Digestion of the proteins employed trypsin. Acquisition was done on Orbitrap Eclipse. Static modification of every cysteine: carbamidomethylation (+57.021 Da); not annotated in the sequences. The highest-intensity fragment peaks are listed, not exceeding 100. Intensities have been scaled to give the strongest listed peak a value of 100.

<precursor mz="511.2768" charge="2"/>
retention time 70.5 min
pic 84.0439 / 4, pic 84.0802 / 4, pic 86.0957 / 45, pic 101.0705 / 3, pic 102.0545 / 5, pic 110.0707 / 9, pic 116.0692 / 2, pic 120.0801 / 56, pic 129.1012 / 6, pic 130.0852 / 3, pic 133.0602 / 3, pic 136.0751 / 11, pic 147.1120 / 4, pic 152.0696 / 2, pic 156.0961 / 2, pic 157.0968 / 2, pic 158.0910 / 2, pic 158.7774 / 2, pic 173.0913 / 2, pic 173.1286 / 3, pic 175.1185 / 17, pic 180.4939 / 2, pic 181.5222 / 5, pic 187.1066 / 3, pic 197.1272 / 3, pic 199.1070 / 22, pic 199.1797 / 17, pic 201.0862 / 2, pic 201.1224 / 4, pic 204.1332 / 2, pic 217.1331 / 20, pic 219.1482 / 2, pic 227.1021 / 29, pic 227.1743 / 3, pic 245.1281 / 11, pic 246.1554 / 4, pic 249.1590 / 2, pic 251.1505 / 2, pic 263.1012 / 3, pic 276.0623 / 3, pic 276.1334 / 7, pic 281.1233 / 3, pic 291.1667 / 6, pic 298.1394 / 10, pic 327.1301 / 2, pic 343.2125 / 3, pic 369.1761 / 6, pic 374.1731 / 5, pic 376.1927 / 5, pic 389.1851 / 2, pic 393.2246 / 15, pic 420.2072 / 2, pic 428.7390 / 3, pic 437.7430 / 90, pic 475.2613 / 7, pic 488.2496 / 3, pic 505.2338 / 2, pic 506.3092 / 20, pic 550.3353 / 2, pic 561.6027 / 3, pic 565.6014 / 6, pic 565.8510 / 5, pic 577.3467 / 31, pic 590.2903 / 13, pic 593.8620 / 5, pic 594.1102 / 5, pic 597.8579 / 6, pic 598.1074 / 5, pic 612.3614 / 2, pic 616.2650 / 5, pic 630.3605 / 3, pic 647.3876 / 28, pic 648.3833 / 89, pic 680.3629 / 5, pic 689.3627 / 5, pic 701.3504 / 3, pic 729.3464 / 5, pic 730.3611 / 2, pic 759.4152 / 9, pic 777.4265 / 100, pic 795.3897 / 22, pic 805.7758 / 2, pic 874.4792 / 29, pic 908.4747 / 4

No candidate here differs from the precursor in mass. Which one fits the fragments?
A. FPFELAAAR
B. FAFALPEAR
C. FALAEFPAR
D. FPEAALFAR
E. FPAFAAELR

Answer: D, FPEAALFAR. Count of matched b and y ions: 7 for A, 4 for B, 5 for C, 11 for D and 5 for E.

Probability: 99%
Fragment assignments:
175.1185 y(1)
246.1554 y(2)
393.2246 y(3)
506.3092 y(4)
577.3467 y(5)
648.3833 y(6)
777.4265 y(7)
874.4792 y(8)
437.7430 y(8)^2
245.1281 b(2)
374.1731 b(3)
158.0910 y(1)-17
759.4152 y(7)-18
428.7390 y(8)-18^2
217.1331 a(2)
173.0913 EA-28 internal
199.1070 PE-28 internal
201.0862 EA internal
227.1021 PE internal
298.1394 PEA internal
369.1761 PEAA internal
84.0439 imm(E-18)
86.0957 imm(L/I)
102.0545 imm(E)
120.0801 imm(F)